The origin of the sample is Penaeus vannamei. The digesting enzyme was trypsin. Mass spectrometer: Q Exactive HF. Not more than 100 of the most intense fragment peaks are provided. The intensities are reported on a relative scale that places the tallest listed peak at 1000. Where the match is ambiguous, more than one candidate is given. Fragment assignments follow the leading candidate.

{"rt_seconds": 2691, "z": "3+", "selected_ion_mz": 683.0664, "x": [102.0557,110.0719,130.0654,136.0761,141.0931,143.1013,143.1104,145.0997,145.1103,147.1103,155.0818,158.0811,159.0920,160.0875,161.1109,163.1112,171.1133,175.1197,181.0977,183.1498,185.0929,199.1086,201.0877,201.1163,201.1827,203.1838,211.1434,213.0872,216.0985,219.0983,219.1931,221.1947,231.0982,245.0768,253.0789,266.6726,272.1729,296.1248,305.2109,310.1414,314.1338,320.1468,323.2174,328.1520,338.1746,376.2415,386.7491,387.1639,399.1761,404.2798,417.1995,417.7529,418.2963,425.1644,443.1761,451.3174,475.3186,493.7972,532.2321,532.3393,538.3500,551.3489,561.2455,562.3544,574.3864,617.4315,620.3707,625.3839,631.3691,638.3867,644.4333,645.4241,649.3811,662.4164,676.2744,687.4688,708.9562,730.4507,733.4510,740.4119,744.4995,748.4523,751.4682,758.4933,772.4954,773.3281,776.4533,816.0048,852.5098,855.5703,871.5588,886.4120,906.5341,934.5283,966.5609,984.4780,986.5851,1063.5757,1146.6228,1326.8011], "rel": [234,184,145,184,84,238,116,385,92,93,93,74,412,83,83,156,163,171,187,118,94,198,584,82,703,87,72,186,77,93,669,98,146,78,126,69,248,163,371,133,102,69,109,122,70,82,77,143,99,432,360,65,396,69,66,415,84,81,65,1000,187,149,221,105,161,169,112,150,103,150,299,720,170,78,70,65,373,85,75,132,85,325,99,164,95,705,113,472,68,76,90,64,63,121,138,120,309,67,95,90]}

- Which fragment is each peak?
  m/z 219.0983: y2
m/z 320.1468: y3
m/z 417.1995: y4
m/z 532.2321: y5
m/z 418.2963: b1
m/z 532.3393: b2
m/z 645.4241: b3
m/z 855.5703: b5
m/z 644.4333: b6++
m/z 708.9562: b7++
m/z 758.4933: b8++
m/z 816.0048: b9++
m/z 201.0877: y2-H2O
m/z 906.5341: b11-NH3++
m/z 617.4315: a3
m/z 296.1248: int(DPT-H2O)
m/z 310.1414: int(PTE-H2O)
m/z 314.1338: int(DPT)
m/z 328.1520: int(PTE)
m/z 443.1761: int(DPTE)
m/z 776.4533: int(K(itraq8)EVD)
m/z 871.5588: int(PIK(itraq8)EV)
m/z 986.5851: int(PIK(itraq8)EVD)
m/z 102.0557: E immonium
m/z 305.2109: whole tag

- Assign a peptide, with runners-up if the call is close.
  (itraq8)-LNIPIK(itraq8)EVDPTEA
Certainty: near certain

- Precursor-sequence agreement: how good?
  From the calculated m/z, 683.0680, an error of -2.4 ppm follows.

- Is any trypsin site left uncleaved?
  1 in total, after K6.